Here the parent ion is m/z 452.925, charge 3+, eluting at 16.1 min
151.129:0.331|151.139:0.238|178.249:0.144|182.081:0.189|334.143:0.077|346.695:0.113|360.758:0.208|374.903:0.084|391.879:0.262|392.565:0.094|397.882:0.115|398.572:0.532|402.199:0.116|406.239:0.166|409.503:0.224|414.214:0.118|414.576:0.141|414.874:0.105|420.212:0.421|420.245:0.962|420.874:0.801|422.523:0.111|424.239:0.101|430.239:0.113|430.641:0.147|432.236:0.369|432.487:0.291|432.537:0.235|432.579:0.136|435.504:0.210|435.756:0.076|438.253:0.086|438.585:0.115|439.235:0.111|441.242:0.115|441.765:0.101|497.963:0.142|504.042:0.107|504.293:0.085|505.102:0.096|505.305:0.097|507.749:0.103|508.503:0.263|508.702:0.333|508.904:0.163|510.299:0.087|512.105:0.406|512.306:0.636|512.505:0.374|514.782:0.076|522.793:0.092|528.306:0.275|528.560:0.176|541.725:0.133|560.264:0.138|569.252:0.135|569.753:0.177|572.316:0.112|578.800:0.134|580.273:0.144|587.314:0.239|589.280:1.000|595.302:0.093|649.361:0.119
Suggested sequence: RRNTLQLHRY
P(correct): 90%
Next best: none in contention
PTMs: none
Chemical formula: C58H97N23O15
Bonds covered: 5 of 9
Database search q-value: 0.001
Neutral mass: 1355.753 Da
Order taken from the database: N3-T4, L5-L7
Fragment ions: y1 182.08; y8²⁺ 522.79; b4 528.31; b7²⁺ 441.77; b8²⁺ 510.30

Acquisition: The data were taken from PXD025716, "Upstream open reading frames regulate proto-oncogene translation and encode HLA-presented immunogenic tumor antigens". Taxonomy: Homo sapiens. HLA class I immunoaffinity purification with pan-HLA antibody W6/32 from CD34-enriched progenitor cells; peptides separated on 25 cm PepMap nano-LC column, 90 min gradient, Orbitrap Fusion Lumos, data-dependent top-speed CID, m/z 400–650. The sample: material: CD34-enriched hematopoietic progenitor cells from mobilized blood; clinical group: benign (no hematological malignancy); extract: HLA class I peptides (W6/32 immunoaffinity); method: nano-LC-MS/MS, Orbitrap Fusion Lumos, CID, positive. The spectra come from peptides that were not subjected to protease digestion. Note that fragmentation was by CID.